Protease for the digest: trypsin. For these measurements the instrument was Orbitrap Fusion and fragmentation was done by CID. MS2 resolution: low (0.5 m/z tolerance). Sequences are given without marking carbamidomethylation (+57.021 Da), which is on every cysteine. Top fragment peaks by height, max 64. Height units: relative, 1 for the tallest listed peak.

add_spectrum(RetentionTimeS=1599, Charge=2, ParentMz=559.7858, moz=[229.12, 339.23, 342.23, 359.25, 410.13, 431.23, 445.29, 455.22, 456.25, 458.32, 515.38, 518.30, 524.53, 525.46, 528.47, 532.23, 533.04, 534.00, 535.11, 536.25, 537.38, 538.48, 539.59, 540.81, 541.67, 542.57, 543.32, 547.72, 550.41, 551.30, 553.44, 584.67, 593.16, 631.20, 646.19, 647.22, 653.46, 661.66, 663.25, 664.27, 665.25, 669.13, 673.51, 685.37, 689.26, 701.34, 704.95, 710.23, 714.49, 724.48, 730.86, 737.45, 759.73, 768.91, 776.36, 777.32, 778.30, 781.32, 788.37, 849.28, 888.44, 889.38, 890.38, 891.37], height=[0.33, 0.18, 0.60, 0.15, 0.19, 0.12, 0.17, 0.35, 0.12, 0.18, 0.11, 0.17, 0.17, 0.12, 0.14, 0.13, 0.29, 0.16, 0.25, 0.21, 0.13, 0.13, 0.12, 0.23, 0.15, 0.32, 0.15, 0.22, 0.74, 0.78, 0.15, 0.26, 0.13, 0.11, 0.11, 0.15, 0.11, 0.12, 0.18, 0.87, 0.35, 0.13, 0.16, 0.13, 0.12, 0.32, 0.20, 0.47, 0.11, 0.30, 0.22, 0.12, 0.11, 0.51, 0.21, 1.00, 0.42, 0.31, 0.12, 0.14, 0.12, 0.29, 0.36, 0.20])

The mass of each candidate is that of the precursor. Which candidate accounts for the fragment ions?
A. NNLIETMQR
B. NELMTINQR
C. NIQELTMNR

The answer is NNLIETMQR, option A. Match counts for b and y ions: 10 for A, 1 for B and 1 for C.

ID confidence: confident
Marked peaks:
ion	m/z
y4	535.11
y5	664.27
y6	777.32
y7	890.38
b2	229.12
b3	342.23
b4	455.22
b6	685.37
p-18(2+)	550.41
b4 M+1	456.25
y5 M+1	665.25
y6 M+1	778.30
y7 M+1	891.37